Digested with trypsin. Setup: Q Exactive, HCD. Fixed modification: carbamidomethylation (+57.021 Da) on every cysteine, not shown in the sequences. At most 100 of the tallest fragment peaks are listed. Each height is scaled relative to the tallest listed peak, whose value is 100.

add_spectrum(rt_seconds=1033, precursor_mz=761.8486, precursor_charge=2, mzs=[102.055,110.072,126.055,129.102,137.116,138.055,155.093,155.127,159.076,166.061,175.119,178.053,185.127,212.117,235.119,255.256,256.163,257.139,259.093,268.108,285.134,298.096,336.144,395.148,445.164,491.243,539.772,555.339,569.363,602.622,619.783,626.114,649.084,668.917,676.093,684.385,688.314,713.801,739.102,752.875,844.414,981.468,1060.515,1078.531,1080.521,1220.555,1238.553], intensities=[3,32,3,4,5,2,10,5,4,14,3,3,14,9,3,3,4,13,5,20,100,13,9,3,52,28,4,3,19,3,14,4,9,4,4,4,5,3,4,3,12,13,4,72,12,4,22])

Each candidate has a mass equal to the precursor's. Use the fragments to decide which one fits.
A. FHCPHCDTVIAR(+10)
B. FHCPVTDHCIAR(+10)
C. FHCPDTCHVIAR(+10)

The answer is A, FHCPHCDTVIAR(+10).

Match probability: 99%
Ion assignments:
110.072	imm(H)
185.127	y1
235.119	internal PH
256.163	y2
257.139	a2
285.134	b2
298.096	internal HC
395.148	internal HCP
445.164	b3
491.243	y8^2
539.772	y9^2
569.363	y5
619.783	y10^2
684.385	y6
688.314	y11^2
844.414	y7
981.468	y8
1060.515	y9-H2O
1078.531	y9
1220.555	y10-H2O
1238.553	y10